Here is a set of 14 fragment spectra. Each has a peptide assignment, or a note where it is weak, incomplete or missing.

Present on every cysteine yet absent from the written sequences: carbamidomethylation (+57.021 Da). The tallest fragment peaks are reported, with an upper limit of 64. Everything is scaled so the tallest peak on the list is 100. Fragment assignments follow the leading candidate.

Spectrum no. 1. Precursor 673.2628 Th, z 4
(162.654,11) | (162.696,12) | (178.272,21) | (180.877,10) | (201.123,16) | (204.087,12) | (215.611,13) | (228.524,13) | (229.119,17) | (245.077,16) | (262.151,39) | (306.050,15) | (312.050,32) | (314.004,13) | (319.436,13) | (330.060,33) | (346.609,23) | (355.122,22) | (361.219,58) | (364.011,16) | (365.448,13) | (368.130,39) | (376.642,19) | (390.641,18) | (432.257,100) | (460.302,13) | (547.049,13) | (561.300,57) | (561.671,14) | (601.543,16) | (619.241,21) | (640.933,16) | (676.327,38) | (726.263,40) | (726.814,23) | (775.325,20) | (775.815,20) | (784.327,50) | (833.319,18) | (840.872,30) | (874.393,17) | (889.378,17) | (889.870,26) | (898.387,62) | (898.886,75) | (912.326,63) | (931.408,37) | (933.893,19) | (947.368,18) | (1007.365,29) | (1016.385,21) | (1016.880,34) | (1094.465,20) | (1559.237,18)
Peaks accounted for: 262.151 -> y2 +SR; 361.219 -> y3 +V; 432.257 -> y4 +A; 561.300 -> y5 +E; 676.327 -> y6 +D; 833.319 -> y14^2; 947.368 -> y16^2 +DL; 726.263 -> b7; 912.326 -> b9 +AD; 874.393 -> y8-98; 931.408 -> y9-98; 726.814 -> y13-98^2; 784.327 -> y14-98^2; 840.872 -> y15-98^2; 898.387 -> y16-98^2; 355.122 -> b7-17^2; 390.641 -> b8-17^2; 1016.385 -> b19-98^2; 201.123 -> internal-DL-28; 229.119 -> internal-DL; 245.077 -> internal-ED; 898.886 -> y16-98^2 M+1; 1016.880 -> b19-98^2 M+1
Assignment: GMHDNNGADLDDKDYGS(ph)EDEAVSR
Reliability: very high, 99%
Calculated mass: 2689.0235 Da | Error: -0.5 ppm | Bonds covered: 9 of 23

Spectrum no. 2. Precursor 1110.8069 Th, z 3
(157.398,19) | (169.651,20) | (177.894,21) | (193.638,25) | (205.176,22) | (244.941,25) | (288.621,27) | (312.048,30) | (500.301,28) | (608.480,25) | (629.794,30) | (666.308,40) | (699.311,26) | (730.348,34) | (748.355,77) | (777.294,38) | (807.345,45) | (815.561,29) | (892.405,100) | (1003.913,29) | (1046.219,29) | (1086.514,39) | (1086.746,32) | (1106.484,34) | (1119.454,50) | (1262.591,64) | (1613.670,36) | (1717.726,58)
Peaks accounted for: no ion series assigned
Assignment: no reliable match

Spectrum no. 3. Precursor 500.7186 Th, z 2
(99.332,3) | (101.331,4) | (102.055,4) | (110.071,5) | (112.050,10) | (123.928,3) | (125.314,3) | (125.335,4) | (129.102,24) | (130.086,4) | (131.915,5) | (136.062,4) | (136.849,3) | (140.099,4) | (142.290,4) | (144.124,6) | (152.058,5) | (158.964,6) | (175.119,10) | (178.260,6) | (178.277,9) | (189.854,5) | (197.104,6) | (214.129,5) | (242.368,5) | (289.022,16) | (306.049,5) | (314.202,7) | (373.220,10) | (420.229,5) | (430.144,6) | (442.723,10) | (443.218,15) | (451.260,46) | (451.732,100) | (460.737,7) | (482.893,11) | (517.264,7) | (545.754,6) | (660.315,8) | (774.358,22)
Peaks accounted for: 175.119 -> y1 +R; 373.220 -> y3 +PT; 660.315 -> y6-98; 774.358 -> y7-98; 443.218 -> b4-18; 451.732 -> prec-98^2
Assignment: KNSMS(ph)PTR
Reliability: low, 60%
Other possibilities: KNS(ph)MSPTR - low, 40%

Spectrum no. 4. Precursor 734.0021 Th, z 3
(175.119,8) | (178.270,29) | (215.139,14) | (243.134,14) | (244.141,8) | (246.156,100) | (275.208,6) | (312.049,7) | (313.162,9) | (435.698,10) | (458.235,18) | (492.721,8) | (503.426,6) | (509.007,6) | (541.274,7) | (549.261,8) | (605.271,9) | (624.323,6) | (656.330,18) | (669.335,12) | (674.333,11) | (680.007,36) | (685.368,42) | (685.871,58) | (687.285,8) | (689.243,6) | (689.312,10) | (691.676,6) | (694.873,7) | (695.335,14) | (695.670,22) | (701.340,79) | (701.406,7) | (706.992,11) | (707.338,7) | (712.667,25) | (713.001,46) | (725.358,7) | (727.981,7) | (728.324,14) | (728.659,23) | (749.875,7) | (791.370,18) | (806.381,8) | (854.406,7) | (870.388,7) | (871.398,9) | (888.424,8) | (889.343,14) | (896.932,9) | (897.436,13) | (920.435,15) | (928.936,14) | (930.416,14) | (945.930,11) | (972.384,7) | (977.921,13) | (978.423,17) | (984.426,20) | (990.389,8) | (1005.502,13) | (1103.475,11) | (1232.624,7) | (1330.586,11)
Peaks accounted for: 175.119 -> y1 +R; 246.156 -> y2 +A; 458.235 -> y4 +PD; 605.271 -> y5 +M(ox); 870.388 -> y7 +HQ; 435.698 -> y7^2; 984.426 -> y8 +N; 492.721 -> y8^2; 549.261 -> y9^2 +I; 656.330 -> y11^2 +TL; 244.141 -> b2 +RS; 687.285 -> b5 +S(ph)YI; 889.343 -> b7 +SD; 990.389 -> b8 +T; 1103.475 -> b9 +L; 977.921 -> b16^2; 541.274 -> y5-64; 669.335 -> y6-64; 806.381 -> y7-64; 920.435 -> y8-64; 624.323 -> y11-64^2; 313.162 -> b3-98; 791.370 -> b7-98; 972.384 -> b8-18; 1005.502 -> b9-98; 1232.624 -> b11-98; 928.936 -> b16-98^2; 701.340 -> prec-98^3; 712.667 -> prec-64^3; 728.324 -> prec-17^3; 215.139 -> internal-TL; 713.001 -> prec-64^3 M+1; 728.659 -> prec-17^3 M+1; 978.423 -> b16^2 M+1
Assignment: RSS(ph)YISDTLINHQM(ox)PDAR
Reliability: moderate, 80%
Other possibilities: RS(ph)SYISDTLINHQM(ox)PDAR - very low, 15%

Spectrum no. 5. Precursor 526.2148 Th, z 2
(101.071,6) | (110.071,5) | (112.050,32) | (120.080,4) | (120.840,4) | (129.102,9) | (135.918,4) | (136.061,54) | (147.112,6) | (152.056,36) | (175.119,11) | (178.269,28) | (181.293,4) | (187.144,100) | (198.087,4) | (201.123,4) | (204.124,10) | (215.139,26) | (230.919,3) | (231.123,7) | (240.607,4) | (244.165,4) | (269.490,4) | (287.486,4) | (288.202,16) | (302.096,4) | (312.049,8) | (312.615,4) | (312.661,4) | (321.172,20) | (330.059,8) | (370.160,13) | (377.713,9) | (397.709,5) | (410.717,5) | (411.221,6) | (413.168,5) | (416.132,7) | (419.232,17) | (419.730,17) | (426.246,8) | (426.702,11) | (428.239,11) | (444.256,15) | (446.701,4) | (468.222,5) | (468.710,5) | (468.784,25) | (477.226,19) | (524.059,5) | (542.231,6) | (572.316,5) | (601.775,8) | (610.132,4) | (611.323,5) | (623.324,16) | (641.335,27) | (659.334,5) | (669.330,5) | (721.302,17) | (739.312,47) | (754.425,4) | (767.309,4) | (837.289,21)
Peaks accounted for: 175.119 -> y1 +R; 288.202 -> y2 +I; 542.231 -> y4 +SS(ph); 837.289 -> y6 +S(ph)Q; 215.139 -> b2 +TL; 444.256 -> y4-98; 572.316 -> y5-98; 739.312 -> y6-98; 370.160 -> y6-98^2; 426.702 -> y7-98^2; 187.144 -> a2; 477.226 -> prec-98^2; 101.071 -> imm(Q)
Assignment: TLS(ph)QSS(ph)IR
Reliability: low, 50%
Other possibilities: TLS(ph)QS(ph)SIR - low, 45%

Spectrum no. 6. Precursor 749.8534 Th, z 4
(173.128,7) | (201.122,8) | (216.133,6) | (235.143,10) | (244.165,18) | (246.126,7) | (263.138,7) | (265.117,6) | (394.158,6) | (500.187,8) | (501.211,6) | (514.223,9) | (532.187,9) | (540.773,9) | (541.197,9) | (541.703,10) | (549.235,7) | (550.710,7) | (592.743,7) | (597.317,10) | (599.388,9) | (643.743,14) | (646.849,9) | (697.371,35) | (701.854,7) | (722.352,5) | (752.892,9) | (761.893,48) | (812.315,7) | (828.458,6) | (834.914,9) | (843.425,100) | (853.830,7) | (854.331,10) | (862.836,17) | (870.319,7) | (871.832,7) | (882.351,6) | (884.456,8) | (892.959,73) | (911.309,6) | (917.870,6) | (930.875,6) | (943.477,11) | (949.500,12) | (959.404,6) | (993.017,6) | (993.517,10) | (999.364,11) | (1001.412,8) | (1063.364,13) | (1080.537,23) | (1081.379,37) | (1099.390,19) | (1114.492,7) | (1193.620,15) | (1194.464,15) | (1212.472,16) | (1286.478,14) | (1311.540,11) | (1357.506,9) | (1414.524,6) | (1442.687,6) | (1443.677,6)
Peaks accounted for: 244.165 -> y2 +PK; 599.388 -> y5 +LNK; 828.458 -> y7 +ND; 943.477 -> y8 +D; 1080.537 -> y9 +H; 540.773 -> y9^2; 1193.620 -> y10 +I; 597.317 -> y10^2; 646.849 -> y11^2 +V; 697.371 -> y12^2 +T; 761.893 -> y13^2 +E; 843.425 -> y14^2 +Y; 892.959 -> y15^2 +V; 949.500 -> y16^2 +I; 993.017 -> y17^2 +S; 216.133 -> b2 +SK; 911.309 -> b8; 1099.390 -> b10 +TS; 1212.472 -> b11 +I; 1311.540 -> b12 +V; 235.143 -> y4-17^2; 752.892 -> y13-18^2; 834.914 -> y14-17^2; 514.223 -> b5-98; 1001.412 -> b10-98; 1081.379 -> b10-18; 501.211 -> b10-98^2; 541.197 -> b10-18^2; 1114.492 -> b11-98; 1194.464 -> b11-18; 173.128 -> internal-SI-28; 201.122 -> internal-SI; 263.138 -> internal-VY; 394.158 -> internal-YET; 541.703 -> b10-18^2 M+1; 993.517 -> y17^2 M+1
Assignment: SKNDS(ph)PSDTSIVYETVIHDNDLNKPK
Reliability: high, 85%
Other possibilities: SKNDSPS(ph)DTSIVYETVIHDNDLNKPK - very low, 5%; S(ph)KNDSPSDTSIVYETVIHDNDLNKPK - very low, 5%
Calculated mass: 2995.3812 Da | Error: +1.1 ppm | Bonds covered: 15 of 25

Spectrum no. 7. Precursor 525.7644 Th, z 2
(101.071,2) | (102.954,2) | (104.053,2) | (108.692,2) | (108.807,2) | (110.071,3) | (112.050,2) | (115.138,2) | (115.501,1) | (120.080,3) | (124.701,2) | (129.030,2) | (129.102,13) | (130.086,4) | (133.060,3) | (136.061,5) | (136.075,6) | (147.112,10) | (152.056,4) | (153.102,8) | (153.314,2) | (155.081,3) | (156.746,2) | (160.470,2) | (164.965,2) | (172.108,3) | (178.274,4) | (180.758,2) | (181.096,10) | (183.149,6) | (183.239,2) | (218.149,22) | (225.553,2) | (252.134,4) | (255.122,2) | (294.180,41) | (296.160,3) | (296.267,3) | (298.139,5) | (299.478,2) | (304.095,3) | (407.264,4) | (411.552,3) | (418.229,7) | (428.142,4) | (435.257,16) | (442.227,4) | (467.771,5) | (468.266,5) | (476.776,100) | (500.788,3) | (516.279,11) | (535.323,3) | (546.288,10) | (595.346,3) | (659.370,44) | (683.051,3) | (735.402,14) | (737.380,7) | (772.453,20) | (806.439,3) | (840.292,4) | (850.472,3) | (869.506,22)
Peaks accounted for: 147.112 -> y1 +K; 218.149 -> y2 +A; 418.229 -> y4 +AE; 546.288 -> y5 +Q; 659.370 -> y6 +L; 772.453 -> y7 +L; 869.506 -> y8 +P; 435.257 -> y8^2; 129.102 -> y1-18; 130.086 -> y1-17; 181.096 -> b2-98; 294.180 -> b3-98; 407.264 -> b4-98; 535.323 -> b5-98; 735.402 -> b7-98; 806.439 -> b8-98; 476.776 -> prec-98^2; 442.227 -> internal-LQAE; 101.071 -> imm(Q)
Assignment: T(ph)PLLQAEAK
Reliability: very high, 99%
Calculated mass: 1049.5158 Da | Error: -1.5 ppm | Bonds covered: 7 of 8

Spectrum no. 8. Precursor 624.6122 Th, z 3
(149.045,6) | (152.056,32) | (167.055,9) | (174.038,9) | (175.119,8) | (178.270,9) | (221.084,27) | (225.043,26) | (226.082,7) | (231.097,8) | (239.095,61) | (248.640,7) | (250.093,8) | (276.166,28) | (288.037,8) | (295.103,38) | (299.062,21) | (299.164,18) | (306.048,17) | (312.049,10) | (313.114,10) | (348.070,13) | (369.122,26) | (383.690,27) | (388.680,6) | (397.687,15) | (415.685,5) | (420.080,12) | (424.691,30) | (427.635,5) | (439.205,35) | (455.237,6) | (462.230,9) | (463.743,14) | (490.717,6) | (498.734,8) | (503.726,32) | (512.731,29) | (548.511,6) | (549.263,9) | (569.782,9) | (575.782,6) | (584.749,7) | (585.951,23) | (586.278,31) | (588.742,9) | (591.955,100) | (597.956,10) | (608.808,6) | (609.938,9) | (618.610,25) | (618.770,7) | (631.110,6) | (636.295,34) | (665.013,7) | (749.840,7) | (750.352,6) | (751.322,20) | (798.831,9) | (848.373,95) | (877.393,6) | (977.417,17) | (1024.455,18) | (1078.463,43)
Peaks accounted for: 175.119 -> y1 +R; 276.166 -> y2 +T; 462.230 -> y4 +GE; 549.263 -> y5 +S; 636.295 -> y6 +S; 751.322 -> y7 +D; 848.373 -> y8 +P; 424.691 -> y8^2; 977.417 -> y9 +E; 1078.463 -> y10 +T; 397.687 -> b6^2; 1024.455 -> b8 +TE; 512.731 -> b8^2; 618.770 -> b10^2 +PD; 798.831 -> b14^2; 415.685 -> y8-18^2; 248.640 -> b4-98^2; 299.164 -> b5-98^2; 388.680 -> b6-18^2; 439.205 -> b7-18^2; 463.743 -> b8-98^2; 503.726 -> b8-18^2; 569.782 -> b10-98^2; 749.840 -> b14-98^2; 591.955 -> prec-98^3; 618.610 -> prec-18^3; 231.097 -> internal-TE; 750.352 -> b14-98^2 M+1
Assignment: RRNS(ph)TVTEPDSSGETR
Reliability: high, 90%
Other possibilities: RRNST(ph)VTEPDSSGETR - very low, 5%
Calculated mass: 1870.8170 Da | Error: -1.2 ppm | Bonds covered: 9 of 15

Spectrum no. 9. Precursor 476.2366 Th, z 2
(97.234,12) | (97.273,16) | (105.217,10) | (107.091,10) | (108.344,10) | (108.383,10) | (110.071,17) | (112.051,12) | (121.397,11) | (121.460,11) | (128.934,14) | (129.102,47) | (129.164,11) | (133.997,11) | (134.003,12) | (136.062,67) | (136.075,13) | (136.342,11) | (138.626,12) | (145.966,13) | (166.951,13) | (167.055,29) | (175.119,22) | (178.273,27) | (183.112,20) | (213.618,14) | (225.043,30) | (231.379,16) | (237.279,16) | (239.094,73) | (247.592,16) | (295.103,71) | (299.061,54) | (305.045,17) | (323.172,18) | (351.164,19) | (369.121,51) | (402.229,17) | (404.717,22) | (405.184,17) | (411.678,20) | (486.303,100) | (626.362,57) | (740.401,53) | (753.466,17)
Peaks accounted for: 175.119 -> y1 +R; 486.303 -> y4 +PTL; 626.362 -> y6-98; 740.401 -> y7-98
Assignment: LNS(ph)APTLR
Reliability: very high, 99%
Calculated mass: 950.4586 Da | Error: +0.0 ppm | Bonds covered: 2 of 7

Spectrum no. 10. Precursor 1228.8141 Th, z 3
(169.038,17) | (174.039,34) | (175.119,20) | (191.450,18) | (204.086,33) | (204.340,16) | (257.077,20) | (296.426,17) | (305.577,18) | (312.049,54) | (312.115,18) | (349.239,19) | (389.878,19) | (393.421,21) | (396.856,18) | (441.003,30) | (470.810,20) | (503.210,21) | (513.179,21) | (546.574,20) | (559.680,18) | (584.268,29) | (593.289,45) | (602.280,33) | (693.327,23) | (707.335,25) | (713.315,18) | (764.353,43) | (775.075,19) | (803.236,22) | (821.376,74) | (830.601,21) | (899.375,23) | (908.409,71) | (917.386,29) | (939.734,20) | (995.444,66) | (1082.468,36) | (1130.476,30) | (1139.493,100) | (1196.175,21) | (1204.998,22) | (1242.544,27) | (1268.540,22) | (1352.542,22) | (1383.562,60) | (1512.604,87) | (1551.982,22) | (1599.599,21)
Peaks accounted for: 175.119 -> y1 +R; 593.289 -> y5; 707.335 -> y6 +N; 764.353 -> y7 +G; 821.376 -> y8 +G; 908.409 -> y9 +S; 995.444 -> y10 +S; 1082.468 -> y11 +S; 1139.493 -> y12 +G; 1268.540 -> y13 +E; 1383.562 -> y14 +D; 1512.604 -> y15 +E; 503.210 -> b5; 602.280 -> b6 +V; 917.386 -> b9 +EGE; 1599.599 -> b15; 584.268 -> b6-18; 713.315 -> b7-18; 899.375 -> b9-18; 1242.544 -> b12-18
Assignment: DTQTGVEGETEIGS(ph)DEEDSIEDEGSSSGGNSTTER
Reliability: very low, 35%
Other possibilities: DTQTGVEGET(ph)EIGSDEEDSIEDEGSSSGGNSTTER - very low, 25%; DTQTGVEGETEIGSDEEDS(ph)IEDEGSSSGGNSTTER - very low, 25%

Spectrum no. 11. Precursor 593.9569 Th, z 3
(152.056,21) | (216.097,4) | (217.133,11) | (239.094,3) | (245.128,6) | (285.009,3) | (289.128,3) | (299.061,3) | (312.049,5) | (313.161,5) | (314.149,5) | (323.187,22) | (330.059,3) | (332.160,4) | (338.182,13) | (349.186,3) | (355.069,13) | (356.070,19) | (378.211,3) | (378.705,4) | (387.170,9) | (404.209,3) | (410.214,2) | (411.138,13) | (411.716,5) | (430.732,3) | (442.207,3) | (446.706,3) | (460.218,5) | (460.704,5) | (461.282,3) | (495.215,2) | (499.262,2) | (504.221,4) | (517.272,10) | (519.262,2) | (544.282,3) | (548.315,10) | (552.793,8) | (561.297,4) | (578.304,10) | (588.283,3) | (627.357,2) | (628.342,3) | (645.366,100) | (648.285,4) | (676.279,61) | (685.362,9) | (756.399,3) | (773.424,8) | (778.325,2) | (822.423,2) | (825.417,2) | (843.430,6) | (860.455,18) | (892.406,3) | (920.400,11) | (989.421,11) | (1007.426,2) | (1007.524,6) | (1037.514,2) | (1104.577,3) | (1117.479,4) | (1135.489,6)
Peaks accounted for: 461.282 -> y4; 548.315 -> y5 +S; 645.366 -> y6 +P; 323.187 -> y6^2; 773.424 -> y7 +Q; 860.455 -> y8 +S; 430.732 -> y8^2; 1007.524 -> y9 +F; 1104.577 -> y10 +P; 552.793 -> y10^2; 685.362 -> y13^2 +PPA; 411.138 -> b3 +SRS(ph); 676.279 -> b6 +PPA; 387.170 -> b7^2 +P; 920.400 -> b8 +F; 460.704 -> b8^2; 1007.426 -> b9 +S; 504.221 -> b9^2; 1135.489 -> b10 +Q; 627.357 -> y6-18; 628.342 -> y6-17; 756.399 -> y7-17; 378.211 -> y7-18^2; 378.705 -> y7-17^2; 843.430 -> y8-17; 544.282 -> y10-17^2; 313.161 -> b3-98; 410.214 -> b4-98; 578.304 -> b6-98; 338.182 -> b7-98^2; 822.423 -> b8-98; 411.716 -> b8-98^2; 989.421 -> b9-18; 495.215 -> b9-18^2; 1037.514 -> b10-98; 1117.479 -> b10-18; 519.262 -> b10-98^2; 648.285 -> a6; 892.406 -> a8; 561.297 -> prec-98^3; 588.283 -> prec-17^3; 216.097 -> internal-SQ; 217.133 -> internal-PF-28; 245.128 -> internal-PF; 314.149 -> internal-PFS-18; 332.160 -> internal-PFS; 460.218 -> internal-PFSQ; 499.262 -> internal-PSTGR
Assignment: SRS(ph)PPAPFSQPSTGRK
Reliability: low, 60%
Other possibilities: S(ph)RSPPAPFSQPSTGRK - very low, 35%

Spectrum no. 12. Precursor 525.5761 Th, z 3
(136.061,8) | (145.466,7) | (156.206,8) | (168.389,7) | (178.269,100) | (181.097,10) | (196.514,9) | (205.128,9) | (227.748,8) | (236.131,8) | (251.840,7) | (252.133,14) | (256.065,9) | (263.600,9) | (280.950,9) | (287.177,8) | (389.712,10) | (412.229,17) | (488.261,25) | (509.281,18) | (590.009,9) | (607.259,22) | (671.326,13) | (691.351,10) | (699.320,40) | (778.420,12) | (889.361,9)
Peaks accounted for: no ion series assigned
Assignment: no confident match

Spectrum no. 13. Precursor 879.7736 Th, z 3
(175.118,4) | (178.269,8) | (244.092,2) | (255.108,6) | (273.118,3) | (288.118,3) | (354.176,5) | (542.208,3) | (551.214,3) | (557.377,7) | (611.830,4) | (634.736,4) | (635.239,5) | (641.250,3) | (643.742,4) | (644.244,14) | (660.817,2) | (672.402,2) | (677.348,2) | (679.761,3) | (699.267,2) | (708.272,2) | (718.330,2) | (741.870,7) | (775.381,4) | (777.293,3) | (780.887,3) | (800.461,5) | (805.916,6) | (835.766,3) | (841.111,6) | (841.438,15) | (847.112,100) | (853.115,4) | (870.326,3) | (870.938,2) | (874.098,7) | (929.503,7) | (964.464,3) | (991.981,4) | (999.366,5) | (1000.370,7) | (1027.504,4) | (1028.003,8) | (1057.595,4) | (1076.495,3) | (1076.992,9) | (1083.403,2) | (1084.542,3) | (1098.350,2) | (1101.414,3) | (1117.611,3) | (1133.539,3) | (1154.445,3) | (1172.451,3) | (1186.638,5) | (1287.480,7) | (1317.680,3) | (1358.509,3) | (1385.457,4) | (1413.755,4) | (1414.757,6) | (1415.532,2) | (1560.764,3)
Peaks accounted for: 175.118 -> y1 +R; 557.377 -> y5; 672.402 -> y6 +D; 800.461 -> y7 +Q; 929.503 -> y8 +E; 1057.595 -> y9 +K; 1186.638 -> y10 +E; 1317.680 -> y11 +M; 1560.764 -> y13 +NE; 780.887 -> y13^2; 964.464 -> b7; 660.817 -> b10^2 +INE; 1076.495 -> b17^2; 611.830 -> b10-98^2; 677.348 -> b11-98^2; 741.870 -> b12-98^2; 805.916 -> b13-98^2; 991.981 -> b16-98^2; 1027.504 -> b17-98^2; 847.112 -> prec-98^3; 874.098 -> prec-17^3; 244.092 -> internal-NE; 1028.003 -> b17-98^2 M+1
Assignment: RLS(ph)REEIINEMEKEQDAIVVR
Reliability: very high, 99%
Calculated mass: 2636.2993 Da | Error: -0.1 ppm | Bonds covered: 11 of 20

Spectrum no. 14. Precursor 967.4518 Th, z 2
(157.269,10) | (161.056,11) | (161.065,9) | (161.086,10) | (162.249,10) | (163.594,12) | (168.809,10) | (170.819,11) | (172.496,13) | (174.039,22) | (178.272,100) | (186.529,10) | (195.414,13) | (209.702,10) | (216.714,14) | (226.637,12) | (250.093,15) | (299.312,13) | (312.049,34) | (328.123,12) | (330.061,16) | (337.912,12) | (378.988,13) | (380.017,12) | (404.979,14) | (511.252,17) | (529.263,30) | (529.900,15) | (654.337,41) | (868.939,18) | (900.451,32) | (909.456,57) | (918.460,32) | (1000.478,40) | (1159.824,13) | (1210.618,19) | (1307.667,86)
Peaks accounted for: no ion series assigned
Assignment: no confident match

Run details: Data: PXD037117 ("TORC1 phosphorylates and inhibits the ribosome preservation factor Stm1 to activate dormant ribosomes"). The study covers Saccharomyces cerevisiae and Homo sapiens. Cells lysed in guanidine HCl, reduced, alkylated with chloroacetamide, trypsin digested, C18 desalted, Fe(III)-IMAC phosphopeptide enrichment; EASY-nLC 1200 C18 nanoLC, Orbitrap Fusion Lumos DDA with HCD and Orbitrap MS2. Which instrument? Orbitrap Fusion Lumos.